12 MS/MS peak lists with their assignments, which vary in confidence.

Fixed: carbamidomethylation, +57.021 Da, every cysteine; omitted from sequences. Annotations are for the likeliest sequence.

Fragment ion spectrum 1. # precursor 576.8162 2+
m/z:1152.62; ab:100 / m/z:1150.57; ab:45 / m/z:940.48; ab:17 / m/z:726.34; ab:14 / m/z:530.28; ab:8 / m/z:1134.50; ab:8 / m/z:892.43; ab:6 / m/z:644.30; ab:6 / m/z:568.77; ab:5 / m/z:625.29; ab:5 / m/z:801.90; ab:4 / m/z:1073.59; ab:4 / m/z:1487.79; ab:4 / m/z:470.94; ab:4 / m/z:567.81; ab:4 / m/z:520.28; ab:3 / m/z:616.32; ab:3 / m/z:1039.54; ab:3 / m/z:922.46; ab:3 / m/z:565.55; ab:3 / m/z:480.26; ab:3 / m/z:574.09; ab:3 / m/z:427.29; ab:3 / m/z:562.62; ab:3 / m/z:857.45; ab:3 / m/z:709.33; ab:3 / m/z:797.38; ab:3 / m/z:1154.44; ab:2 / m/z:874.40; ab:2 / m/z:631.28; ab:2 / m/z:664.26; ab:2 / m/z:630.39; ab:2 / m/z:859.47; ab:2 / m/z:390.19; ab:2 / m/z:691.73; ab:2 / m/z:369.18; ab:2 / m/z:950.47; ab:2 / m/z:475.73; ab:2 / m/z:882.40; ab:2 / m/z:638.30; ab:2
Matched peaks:
| m/z | ion |
|---|---|
| 625.29 | y(6) |
| 726.34 | y(7) |
| 940.48 | y(8) |
| 1039.54 | y(9) |
| 520.28 | y(9)^2 |
| 427.29 | b(3) |
| 922.46 | y(8)-18 |
| 567.81 | precursor-18^2 |
| 1152.62 | precursor |
Candidates:
1. LVK(hib)TYSGGNK, 40%

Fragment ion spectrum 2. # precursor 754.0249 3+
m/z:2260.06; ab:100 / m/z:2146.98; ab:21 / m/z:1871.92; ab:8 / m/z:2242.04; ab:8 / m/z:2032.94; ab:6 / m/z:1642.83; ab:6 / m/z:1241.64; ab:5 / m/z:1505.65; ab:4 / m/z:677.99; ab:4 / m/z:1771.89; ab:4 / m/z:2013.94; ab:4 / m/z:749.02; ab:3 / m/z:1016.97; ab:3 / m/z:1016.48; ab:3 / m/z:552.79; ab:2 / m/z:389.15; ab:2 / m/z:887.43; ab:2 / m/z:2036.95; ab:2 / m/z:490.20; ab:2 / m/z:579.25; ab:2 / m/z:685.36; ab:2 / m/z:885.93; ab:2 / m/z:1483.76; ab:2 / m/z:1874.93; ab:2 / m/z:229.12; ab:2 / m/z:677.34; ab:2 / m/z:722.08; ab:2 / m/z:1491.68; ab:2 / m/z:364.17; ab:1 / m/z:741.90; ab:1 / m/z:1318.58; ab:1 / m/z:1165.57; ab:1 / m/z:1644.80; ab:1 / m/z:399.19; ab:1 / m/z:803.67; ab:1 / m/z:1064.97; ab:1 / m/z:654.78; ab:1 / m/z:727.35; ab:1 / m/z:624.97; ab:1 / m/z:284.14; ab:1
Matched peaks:
| m/z | ion |
|---|---|
| 552.79 | y(8)^2 |
| 1241.64 | y(9) |
| 685.36 | y(10)^2 |
| 741.90 | y(11)^2 |
| 1642.83 | y(12) |
| 885.93 | y(13)^2 |
| 1871.92 | y(14) |
| 1016.48 | y(15)^2 |
| 677.99 | y(15)^3 |
| 2146.98 | y(16) |
| 229.12 | b(2) |
| 389.15 | b(3) |
| 490.20 | b(4) |
| 2013.94 | y(15)-18 |
| 1064.97 | y(16)-18^2 |
| 2260.06 | precursor |
Candidates:
1. LDCTQCLQHPWLMK(hib)DTK, 75%
2. LDCTQCLQHPWLMKDTK(hib), 5%
Too few site-determining ions to place the modification firmly.

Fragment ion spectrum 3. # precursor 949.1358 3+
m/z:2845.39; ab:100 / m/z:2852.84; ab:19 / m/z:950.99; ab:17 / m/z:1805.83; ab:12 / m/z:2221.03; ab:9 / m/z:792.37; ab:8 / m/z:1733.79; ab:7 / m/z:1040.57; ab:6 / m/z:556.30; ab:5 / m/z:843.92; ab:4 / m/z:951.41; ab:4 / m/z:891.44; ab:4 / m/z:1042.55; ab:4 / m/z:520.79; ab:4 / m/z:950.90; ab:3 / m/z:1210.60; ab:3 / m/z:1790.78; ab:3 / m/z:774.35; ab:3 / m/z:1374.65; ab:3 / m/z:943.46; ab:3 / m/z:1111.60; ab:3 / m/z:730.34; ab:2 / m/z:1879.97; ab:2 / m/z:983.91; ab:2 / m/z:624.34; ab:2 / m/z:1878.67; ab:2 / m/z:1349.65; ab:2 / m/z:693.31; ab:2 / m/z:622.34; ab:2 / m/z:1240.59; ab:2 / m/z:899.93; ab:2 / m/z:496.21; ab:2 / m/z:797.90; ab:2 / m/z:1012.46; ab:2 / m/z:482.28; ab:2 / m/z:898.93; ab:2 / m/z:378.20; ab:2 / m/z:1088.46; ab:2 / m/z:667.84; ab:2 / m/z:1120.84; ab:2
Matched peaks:
| m/z | ion |
|---|---|
| 482.28 | y(4) |
| 1040.57 | y(9) |
| 520.79 | y(9)^2 |
| 1111.60 | y(10) |
| 556.30 | y(10)^2 |
| 378.20 | b(3) |
| 730.34 | b(11)^2 |
| 1805.83 | b(14) |
| 693.31 | b(10)-17^2 |
| 943.46 | precursor-17^3 |
| 2845.39 | precursor |
Candidates:
1. TYLEHHMEK(hib)FGFQAPNVTFLHGR, 30%

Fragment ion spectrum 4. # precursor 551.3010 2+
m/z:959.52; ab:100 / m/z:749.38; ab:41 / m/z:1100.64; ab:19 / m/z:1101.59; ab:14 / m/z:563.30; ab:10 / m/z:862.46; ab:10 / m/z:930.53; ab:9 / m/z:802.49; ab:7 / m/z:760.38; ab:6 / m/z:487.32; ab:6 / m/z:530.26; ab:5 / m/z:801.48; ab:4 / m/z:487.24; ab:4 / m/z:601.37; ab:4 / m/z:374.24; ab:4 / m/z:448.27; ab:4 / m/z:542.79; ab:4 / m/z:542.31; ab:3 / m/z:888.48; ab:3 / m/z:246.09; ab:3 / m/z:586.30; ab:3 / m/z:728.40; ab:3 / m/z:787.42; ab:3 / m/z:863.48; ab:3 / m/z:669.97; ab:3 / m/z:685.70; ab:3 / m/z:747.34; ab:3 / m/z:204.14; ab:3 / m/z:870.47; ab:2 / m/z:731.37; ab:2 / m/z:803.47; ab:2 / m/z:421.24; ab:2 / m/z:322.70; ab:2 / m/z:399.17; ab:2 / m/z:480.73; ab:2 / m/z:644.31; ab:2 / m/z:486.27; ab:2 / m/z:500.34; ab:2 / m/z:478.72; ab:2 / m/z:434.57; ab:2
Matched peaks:
| m/z | ion |
|---|---|
| 448.27 | y(3) |
| 563.30 | y(4) |
| 749.38 | y(5) |
| 862.46 | y(6) |
| 959.52 | y(7) |
| 731.37 | y(5)-18 |
| 542.79 | precursor-17^2 |
| 1101.59 | precursor |
Candidates:
1. AAPLWDSK(hib)K, 80%
2. AAPLWDSKK(hib), 10%
Too few site-determining ions to place the modification firmly.

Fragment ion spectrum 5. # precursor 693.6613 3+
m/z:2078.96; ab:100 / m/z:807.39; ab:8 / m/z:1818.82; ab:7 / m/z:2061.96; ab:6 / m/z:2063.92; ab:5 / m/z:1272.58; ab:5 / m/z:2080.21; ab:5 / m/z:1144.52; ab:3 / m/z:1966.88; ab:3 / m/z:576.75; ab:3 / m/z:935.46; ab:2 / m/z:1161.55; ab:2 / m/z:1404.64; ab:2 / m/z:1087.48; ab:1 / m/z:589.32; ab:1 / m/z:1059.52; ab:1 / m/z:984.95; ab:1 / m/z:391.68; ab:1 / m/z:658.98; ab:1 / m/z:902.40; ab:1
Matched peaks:
| m/z | ion |
|---|---|
| 589.32 | y(5) |
| 807.39 | y(7) |
| 935.46 | y(8) |
| 576.75 | y(10)^2 |
Candidates:
1. IFQAHK(hib)N(deam)CGQMSEIEAK at M+1, 30%
2. IFQ(deam)AHK(hib)NCGQMSEIEAK at M+1, 5%

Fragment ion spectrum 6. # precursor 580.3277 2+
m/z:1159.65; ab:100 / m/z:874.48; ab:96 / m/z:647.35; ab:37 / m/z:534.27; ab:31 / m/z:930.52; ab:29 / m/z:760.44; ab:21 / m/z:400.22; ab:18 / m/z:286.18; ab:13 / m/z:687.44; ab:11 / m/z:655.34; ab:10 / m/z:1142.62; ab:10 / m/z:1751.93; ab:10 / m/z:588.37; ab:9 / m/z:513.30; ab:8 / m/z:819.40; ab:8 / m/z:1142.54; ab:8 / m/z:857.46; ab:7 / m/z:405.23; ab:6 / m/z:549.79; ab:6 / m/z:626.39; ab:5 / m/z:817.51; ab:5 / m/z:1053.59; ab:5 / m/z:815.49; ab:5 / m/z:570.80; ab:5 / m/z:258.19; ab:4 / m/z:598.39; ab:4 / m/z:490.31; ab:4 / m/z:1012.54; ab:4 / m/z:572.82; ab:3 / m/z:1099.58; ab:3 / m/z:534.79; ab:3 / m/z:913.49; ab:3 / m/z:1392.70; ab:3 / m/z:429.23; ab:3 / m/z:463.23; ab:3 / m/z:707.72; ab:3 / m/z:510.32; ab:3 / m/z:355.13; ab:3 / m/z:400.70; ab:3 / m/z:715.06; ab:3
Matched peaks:
| m/z | ion |
|---|---|
| 405.23 | y(3) |
| 534.27 | y(4) |
| 647.35 | y(5) |
| 760.44 | y(6) |
| 874.48 | y(7) |
| 286.18 | b(2) |
| 400.22 | b(3) |
| 513.30 | b(4) |
| 626.39 | b(5) |
| 857.46 | y(7)-17 |
| 429.23 | y(7)-17^2 |
| 1159.65 | precursor |
Candidates:
1. AK(hib)NLIEVMR, 90%

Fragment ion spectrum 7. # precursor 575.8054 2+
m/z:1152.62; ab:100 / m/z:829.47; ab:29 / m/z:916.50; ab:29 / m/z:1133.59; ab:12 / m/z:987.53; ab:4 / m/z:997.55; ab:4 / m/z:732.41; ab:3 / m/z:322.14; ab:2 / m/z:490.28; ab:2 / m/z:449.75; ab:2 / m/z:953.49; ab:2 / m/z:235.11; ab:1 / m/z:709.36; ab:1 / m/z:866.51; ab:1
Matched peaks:
| m/z | ion |
|---|---|
| 490.28 | y(3) |
| 732.41 | y(5) |
| 829.47 | y(6) |
| 916.50 | y(7) |
| 987.53 | y(8) |
| 235.11 | b(2) |
| 322.14 | b(3) |
| 449.75 | y(7)-18^2 |
Candidates:
1. YASPEIK(hib)EK, 85%

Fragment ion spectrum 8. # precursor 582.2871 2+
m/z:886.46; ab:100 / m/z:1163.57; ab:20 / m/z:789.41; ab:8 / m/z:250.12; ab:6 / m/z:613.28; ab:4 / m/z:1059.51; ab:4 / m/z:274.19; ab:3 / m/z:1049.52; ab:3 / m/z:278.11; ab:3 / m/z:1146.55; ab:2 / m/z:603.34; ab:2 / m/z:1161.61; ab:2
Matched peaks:
| m/z | ion |
|---|---|
| 274.19 | y(2) |
| 603.34 | y(4) |
| 789.41 | y(6) |
| 886.46 | y(7) |
| 1049.52 | y(8) |
| 278.11 | b(2) |
| 250.12 | a(2) |
| 1163.57 | precursor |
| 613.28 | internal PGEK(hib)D |
Candidates:
1. NYPGEK(hib)DVR, 90%

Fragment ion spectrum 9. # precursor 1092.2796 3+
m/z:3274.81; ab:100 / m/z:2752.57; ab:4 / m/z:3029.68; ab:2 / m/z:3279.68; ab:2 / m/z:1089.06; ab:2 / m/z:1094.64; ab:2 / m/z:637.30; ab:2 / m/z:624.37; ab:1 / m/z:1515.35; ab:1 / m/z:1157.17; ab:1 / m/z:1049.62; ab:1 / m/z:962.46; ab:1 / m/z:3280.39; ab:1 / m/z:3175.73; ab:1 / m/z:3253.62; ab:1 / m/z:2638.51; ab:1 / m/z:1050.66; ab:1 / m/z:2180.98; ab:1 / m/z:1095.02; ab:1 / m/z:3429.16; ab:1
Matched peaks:
| m/z | ion |
|---|---|
| 1049.62 | y(9) |
| 1157.17 | y(20)^2 |
| 2638.51 | y(23) |
| 2752.57 | y(25) |
| 3175.73 | y(28) |
| 637.30 | b(6) |
| 962.46 | b(9) |
| 3274.81 | precursor |
Candidates:
1. VFEFGGPEVLK(hib)LQSDVVVPVPQSHQVLIK, 35%

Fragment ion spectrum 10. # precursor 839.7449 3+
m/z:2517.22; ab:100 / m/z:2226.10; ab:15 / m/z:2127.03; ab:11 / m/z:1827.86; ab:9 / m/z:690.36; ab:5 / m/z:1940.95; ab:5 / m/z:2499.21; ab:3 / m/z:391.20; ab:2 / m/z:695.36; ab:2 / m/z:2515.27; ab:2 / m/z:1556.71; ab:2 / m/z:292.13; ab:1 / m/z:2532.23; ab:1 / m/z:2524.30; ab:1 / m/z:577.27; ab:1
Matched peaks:
| m/z | ion |
|---|---|
| 695.36 | y(6) |
| 1556.71 | y(13) |
| 1827.86 | y(15) |
| 1940.95 | y(16) |
| 2127.03 | y(17) |
| 2226.10 | y(18) |
| 292.13 | b(2) |
| 391.20 | b(3) |
| 577.27 | b(4) |
| 690.36 | b(5) |
| 2517.22 | precursor |
Candidates:
1. YQVWLGK(hib)NNFLEDEPSAQHR, 40%

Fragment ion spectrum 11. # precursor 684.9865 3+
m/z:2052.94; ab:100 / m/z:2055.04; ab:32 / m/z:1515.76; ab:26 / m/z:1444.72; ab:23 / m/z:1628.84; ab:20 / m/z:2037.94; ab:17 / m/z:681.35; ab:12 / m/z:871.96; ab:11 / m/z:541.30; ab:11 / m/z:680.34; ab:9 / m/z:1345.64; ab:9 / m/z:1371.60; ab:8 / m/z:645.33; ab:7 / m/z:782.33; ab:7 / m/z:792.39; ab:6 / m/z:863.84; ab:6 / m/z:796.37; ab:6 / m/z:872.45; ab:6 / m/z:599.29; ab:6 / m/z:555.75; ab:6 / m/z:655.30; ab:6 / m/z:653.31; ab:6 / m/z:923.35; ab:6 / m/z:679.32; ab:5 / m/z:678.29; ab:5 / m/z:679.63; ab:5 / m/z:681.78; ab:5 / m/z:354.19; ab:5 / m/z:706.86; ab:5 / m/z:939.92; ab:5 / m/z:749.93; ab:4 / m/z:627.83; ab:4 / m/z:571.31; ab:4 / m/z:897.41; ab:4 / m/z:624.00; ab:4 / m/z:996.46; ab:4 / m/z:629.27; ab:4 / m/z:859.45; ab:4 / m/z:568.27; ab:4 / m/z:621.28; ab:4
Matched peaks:
| m/z | ion |
|---|---|
| 568.27 | y(4) |
| 681.35 | y(5) |
| 796.37 | y(6) |
| 782.33 | b(6) |
| 996.46 | b(7) |
| 555.75 | b(8)^2 |
| 939.92 | b(14)^2 |
| 897.41 | y(13)-17^2 |
| 678.29 | b(10)-17^2 |
| 679.32 | precursor-17^3 |
| 2052.94 | precursor |
Candidates:
1. QNEHCLK(hib)NFDLTEYR, 40%

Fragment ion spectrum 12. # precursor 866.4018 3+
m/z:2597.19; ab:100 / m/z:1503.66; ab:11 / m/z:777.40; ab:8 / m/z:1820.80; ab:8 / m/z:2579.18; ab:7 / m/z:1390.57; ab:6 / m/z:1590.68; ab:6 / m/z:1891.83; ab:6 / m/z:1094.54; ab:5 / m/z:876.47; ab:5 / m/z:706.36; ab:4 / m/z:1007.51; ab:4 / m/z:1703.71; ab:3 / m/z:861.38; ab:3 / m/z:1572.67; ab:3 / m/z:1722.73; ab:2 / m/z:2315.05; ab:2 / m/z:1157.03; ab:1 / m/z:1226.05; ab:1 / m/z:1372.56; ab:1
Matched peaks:
| m/z | ion |
|---|---|
| 706.36 | y(5) |
| 777.40 | y(6) |
| 876.47 | y(7) |
| 1007.51 | y(8) |
| 1094.54 | y(9) |
| 1157.03 | y(19)^2 |
| 1390.57 | b(11) |
| 1503.66 | b(12) |
| 1590.68 | b(13) |
| 1820.80 | b(15) |
| 1891.83 | b(16) |
| 1226.05 | b(20)^2 |
| 1372.56 | b(11)-18 |
| 1572.67 | b(13)-18 |
| 1703.71 | b(14)-18 |
| 2597.19 | precursor |
Candidates:
1. FHTVRDEECSELSMVADK(hib)TEK, 40%

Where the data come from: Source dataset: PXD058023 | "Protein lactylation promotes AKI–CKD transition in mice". The sample derives from Mus musculus. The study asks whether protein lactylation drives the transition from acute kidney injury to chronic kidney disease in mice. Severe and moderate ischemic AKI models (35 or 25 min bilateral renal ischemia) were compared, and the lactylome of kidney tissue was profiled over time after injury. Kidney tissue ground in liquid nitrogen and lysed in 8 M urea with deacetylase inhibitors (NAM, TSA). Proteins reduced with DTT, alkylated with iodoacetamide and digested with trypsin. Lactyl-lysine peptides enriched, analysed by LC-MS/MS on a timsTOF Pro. Digested with trypsin. Acquisition instrument: timsTOF Pro. Fragment m/z values are singly charged equivalents where a charge could be assigned, and as recorded otherwise.